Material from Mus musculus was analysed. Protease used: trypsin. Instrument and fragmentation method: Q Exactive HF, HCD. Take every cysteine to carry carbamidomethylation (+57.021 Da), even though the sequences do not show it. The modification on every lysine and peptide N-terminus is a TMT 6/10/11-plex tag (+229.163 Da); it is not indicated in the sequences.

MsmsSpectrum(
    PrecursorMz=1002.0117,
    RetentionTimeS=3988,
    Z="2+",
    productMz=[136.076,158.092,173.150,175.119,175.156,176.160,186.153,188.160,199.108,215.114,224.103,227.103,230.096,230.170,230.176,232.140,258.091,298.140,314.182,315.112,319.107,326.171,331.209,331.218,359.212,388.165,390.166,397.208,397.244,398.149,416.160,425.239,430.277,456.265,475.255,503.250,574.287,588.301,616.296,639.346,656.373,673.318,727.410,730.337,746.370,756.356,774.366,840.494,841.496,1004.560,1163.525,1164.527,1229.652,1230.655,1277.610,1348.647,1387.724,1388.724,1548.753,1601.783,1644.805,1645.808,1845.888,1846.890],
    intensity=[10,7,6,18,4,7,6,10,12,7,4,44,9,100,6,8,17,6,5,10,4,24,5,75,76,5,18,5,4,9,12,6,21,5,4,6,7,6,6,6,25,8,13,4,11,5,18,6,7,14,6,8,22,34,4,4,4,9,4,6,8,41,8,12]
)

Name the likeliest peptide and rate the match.
EPCGTPEYLAPEVVGR (99%)

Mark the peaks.
imm(Y) 136.076
y1-NH3 158.092
y1 175.119
internal-TP 199.108
y2-NH3 215.114
internal-PE 227.103
internal-PC-CO 230.096
intact tag 230.170
y2 232.140
internal-PC 258.091
internal-APE 298.140
y3-NH3 314.182
internal-PCG 315.112
internal-CGT 319.107
internal-PEV 326.171
y3 331.209
a1 331.218
b1 359.212
internal-PEY 390.166
internal-APEV 397.208
internal-PCGT 416.160
internal-PEVV 425.239
y4 430.277
b2 456.265
internal-PEYL 503.250
internal-PEYLA 574.287
a3 588.301
b3 616.296
y6-NH3 639.346
y6 656.373
b4 673.318
y7 727.410
a5 746.370
b5-H2O 756.356
b5 774.366
y8 840.494
b8 1163.525
y11 1229.652
y13 1387.724
y15 1644.805

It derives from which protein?
CaM kinase-like vesicle-associated protein (Camkv, Q3UHL1), residues 179 to 194.

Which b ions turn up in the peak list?
b1, b2, b3, b4, b5 and b8.

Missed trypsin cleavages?
Zero.

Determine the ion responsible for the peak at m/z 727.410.
The peak at m/z 727.410 is y7: the last 7 residues (APEVVGR), charge 1+.